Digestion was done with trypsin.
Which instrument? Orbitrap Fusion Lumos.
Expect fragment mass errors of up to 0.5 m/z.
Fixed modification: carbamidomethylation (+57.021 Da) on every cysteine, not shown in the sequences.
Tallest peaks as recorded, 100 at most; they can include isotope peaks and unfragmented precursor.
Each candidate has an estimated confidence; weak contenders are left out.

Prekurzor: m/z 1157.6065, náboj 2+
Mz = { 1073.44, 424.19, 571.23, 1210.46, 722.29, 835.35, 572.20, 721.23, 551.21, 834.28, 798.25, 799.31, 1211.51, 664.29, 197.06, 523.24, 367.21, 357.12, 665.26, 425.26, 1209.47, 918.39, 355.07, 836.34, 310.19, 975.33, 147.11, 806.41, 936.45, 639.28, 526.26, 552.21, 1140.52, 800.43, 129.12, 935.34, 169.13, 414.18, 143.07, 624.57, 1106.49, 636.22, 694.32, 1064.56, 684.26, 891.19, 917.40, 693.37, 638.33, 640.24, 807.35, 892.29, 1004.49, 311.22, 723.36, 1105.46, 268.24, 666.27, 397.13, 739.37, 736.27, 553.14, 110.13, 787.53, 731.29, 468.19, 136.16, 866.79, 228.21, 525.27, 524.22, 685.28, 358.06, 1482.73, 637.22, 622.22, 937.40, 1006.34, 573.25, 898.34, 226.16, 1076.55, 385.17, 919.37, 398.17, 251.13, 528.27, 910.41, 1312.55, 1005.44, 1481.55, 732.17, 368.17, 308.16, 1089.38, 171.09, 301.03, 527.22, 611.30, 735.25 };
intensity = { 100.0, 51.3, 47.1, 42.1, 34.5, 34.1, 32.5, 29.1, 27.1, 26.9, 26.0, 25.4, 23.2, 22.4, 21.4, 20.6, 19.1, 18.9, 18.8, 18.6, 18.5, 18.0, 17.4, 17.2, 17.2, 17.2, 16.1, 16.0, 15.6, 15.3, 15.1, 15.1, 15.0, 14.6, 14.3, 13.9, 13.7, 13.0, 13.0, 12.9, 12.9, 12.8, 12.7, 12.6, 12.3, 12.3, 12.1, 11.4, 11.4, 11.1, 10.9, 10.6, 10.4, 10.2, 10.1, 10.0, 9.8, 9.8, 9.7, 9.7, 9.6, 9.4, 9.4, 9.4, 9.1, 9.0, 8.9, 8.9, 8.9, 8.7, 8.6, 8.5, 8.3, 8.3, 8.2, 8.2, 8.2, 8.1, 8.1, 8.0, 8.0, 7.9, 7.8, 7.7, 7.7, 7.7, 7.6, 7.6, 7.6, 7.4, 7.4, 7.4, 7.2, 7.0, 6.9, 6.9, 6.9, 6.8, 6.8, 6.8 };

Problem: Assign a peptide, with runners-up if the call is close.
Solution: {"AVPVCGHLGLTPQSVNIFGGYK": "very strong"}

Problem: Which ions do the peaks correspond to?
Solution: 110.13: imm(H) | 129.12: y1-H2O | 136.16: imm(Y) | 143.07: a2 | 147.11: y1 | 171.09: b2 | 251.13: b3-NH3 | 268.24: b3 | 310.19: y2 | 367.21: b4 or y3 | 424.19: y4 | 425.26: y4 13C | 571.23: y5 | 684.26: y6 | 693.37: a7 | 721.23: b7 | 798.25: y7 | 806.41: a8 | 834.28: b8 | 1004.49: b10 | 1005.44: b10 13C | 1105.46: b11 | 1209.47: y11 | 1312.55: b13-H2O